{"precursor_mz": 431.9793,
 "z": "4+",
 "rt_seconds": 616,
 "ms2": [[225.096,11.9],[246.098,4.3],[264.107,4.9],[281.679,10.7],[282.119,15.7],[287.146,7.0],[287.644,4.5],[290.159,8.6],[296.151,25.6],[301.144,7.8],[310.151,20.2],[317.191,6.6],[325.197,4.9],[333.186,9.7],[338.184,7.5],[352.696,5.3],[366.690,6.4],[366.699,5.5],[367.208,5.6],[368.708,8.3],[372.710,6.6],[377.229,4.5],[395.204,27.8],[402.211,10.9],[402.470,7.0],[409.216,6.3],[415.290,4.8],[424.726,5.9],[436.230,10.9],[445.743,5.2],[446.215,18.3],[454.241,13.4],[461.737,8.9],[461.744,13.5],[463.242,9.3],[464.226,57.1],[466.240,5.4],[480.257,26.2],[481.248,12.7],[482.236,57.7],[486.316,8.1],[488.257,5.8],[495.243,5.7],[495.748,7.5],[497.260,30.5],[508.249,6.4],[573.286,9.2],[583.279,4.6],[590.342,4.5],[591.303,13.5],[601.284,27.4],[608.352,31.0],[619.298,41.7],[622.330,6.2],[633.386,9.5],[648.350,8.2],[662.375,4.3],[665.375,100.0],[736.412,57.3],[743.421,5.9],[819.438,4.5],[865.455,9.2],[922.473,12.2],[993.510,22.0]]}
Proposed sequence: HSLGSHIAGEAGKRTFG (0.99)
Chemical formula: C74H117N25O23 | Precursor mass error: +7.3 ppm | Share of listed intensity explained: 74% | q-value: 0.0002 | From protein: Pancreatic triacylglycerol lipase (Pnlip, Q6P8U6) | Measured neutral mass: 1723.888 Da | Residues the ladder does not order: H1-S2, R14-G17
Fragment matches: 225.096 b_2 | 264.107 internal GSH-H2O | 282.119 internal GSH | 301.144 b_6-H2O²⁺ | 310.151 b_6²⁺ | 333.186 y_6²⁺ | 338.184 b_3 | 366.690 b_7²⁺ | 367.208 a_4 | 368.708 y_7²⁺ | 395.204 b_4 | 402.211 b_8²⁺ | 454.241 a_5 | 461.744 y_9²⁺ | 463.242 y_14³⁺ | 464.226 b_5-H2O | 480.257 y_4 | 482.236 b_5 | 488.257 y_10-H2O²⁺ | 495.243 b_10²⁺ | 497.260 y_10²⁺ | 590.342 y_5-H2O | 591.303 a_6 | 601.284 b_6-H2O | 608.352 y_5 | 619.298 b_6 | 622.330 y_12²⁺ | 648.350 y_6-NH3 | 665.375 y_6 | 736.412 y_7 | 865.455 y_8 | 922.473 y_9 | 993.510 y_10

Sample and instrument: The biological material was derived from Mus musculus. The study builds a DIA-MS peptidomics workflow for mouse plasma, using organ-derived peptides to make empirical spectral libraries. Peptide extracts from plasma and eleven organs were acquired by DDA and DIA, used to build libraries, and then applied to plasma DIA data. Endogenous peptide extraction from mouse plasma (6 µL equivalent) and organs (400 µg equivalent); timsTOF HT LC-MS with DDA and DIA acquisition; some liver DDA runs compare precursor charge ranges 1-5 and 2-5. Experimental condition: material: pancreas; extract: endogenous peptide extract. A protease was not used on the sample before the peptides were measured. The mass spectrometer was timsTOF HT.